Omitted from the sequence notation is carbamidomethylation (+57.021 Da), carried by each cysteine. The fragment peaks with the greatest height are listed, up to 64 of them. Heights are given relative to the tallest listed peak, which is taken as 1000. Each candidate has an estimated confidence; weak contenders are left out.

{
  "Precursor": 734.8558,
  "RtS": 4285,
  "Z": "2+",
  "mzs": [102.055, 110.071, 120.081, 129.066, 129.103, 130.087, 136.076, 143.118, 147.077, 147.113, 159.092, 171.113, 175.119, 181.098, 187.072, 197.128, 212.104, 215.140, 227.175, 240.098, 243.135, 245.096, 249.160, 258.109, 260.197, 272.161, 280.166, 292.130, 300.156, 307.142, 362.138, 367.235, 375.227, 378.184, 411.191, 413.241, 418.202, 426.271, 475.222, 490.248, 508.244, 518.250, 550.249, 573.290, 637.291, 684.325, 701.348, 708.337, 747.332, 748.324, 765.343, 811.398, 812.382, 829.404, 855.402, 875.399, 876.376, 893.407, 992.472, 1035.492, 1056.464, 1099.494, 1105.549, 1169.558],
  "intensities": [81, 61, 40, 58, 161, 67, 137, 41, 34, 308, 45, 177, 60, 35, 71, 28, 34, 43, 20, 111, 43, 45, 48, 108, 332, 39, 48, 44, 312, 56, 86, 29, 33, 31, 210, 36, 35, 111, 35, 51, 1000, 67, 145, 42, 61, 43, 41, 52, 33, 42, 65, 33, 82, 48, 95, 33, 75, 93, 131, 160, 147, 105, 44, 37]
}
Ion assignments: 147.11 is y1, 260.20 is y2, 375.23 is y3, 490.25 is y4, 637.29 is y5, 765.34 is y6, 893.41 is y7, 1056.46 is y8, 1169.56 is y9, 171.11 is b2, 300.16 is b3, 413.24 is b4, 129.10 is y1-H2O, 130.09 is y1-NH3, 573.29 is y5-CH4SO, 701.35 is y6-CH4SO, 747.33 is y6-H2O, 748.32 is y6-NH3, 829.40 is y7-CH4SO, 875.40 is y7-H2O, 876.38 is y7-NH3, 992.47 is y8-CH4SO, 1105.55 is y9-CH4SO, 143.12 is a2, 272.16 is a3, 102.06 is imm. E, 136.08 is imm. Y
Putative IDs:
1. LGELYQQM[+15.9949]DDLK, probability 0.99
Mods: oxidation on M8; Monoisotopic mass: 1467.6915 Da; Bonds covered: 10 of 11; Residues whose order the peaks leave open: L1-G2

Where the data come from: Source organism: Mytilus edulis. Recorded for this sample: material: digestive gland mitochondria; extract: phosphoprotein enrichment; treatment: normoxic control. Cleavage enzyme: trypsin. Mass spectrometer used: Q Exactive.